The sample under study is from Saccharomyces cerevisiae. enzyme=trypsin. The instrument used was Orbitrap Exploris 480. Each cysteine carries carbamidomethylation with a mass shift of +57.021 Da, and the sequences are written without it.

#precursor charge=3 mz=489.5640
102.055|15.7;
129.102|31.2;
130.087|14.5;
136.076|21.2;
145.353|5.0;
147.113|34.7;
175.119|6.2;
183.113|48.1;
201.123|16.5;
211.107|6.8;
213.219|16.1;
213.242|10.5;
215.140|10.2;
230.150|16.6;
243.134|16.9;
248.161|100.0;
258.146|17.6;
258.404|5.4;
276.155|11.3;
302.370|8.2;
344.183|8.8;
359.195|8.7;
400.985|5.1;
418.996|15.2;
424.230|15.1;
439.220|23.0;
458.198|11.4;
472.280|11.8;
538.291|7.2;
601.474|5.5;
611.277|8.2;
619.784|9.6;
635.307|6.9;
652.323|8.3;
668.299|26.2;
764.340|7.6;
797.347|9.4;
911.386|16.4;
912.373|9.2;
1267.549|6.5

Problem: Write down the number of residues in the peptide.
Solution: 12 residues.

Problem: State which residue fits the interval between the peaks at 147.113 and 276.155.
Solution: The spacing comes out at 129.042. That corresponds to glutamate (E), residue mass 129.043.

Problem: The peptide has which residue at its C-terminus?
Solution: K = lysine.

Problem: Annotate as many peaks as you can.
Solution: 147.113 -> y(1); 129.102 -> y(1)-H2O; 668.299 -> b(6)-H2O; 439.220 -> y(3); 136.076 -> immonium Y; 258.146 -> a(3); 201.123 -> a(2); 911.386 -> b(8)-H2O; 102.055 -> a(1); 424.230 -> b(4)-H2O; 130.087 -> y(1)-NH3; 458.198 -> internal-GRED; 276.155 -> y(2); 619.784 -> y(10)(2+); 797.347 -> b(7)-H2O; 912.373 -> b(8)-NH3; 652.323 -> y(5); 611.277 -> y(10)-NH3(2+); 764.340 -> y(6)-NH3; 538.291 -> y(4); 635.307 -> y(5)-NH3; 211.107 -> b(2)-H2O

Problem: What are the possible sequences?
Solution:
* EVGREDENVYEK (99%)

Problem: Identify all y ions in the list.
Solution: y1, y2, y3, y4, y5 and y10.

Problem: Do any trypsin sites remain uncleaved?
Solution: Yes, 1: after R4.